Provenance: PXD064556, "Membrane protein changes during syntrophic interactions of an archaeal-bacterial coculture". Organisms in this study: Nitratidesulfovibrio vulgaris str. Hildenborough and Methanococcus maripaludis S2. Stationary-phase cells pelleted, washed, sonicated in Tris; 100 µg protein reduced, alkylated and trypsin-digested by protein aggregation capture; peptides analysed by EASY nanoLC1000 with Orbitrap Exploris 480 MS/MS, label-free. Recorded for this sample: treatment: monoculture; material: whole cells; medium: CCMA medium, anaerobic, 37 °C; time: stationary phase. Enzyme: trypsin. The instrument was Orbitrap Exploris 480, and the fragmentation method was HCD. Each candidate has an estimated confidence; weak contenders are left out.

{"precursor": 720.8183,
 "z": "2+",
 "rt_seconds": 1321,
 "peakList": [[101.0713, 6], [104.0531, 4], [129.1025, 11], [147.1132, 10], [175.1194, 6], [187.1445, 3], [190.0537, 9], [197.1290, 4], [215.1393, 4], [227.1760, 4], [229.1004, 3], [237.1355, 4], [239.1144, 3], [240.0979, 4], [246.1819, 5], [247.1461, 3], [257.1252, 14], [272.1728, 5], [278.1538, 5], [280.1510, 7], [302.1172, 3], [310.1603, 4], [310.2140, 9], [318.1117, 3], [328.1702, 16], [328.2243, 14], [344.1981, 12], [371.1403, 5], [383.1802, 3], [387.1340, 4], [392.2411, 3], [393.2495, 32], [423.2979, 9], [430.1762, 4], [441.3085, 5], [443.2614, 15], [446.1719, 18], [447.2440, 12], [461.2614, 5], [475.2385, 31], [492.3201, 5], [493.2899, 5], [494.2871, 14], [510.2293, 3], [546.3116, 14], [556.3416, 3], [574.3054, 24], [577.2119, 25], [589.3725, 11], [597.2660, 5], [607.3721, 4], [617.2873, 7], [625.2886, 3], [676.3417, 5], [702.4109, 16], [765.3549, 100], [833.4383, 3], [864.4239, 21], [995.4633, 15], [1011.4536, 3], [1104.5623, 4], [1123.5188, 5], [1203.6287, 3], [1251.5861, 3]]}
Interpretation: (+42.01)-M(+15.99)QQMVPASGYDR, 99%
Mods: acetylation on the N-terminus and oxidation on M1; Chemical formula: C59H93N17O21S2; Explained intensity: 40%; Backbone bonds with an ion: 8 of 11; Precursor neutral mass: 1439.622 Da
Matched peaks: 765.3549: y7, 577.2119: b4, 864.4239: y8, 446.1719: b3, 328.1702: int MVP, 995.4633: y9, 190.0537: b1, 617.2873: y11-H2O²⁺, 175.1194: y1, 101.0713: Imm-Q, 1123.5188: y10, 597.2660: y5, 104.0531: Imm-M, 1251.5861: y11, 318.1117: b2, 383.1802: y7²⁺, 510.2293: y4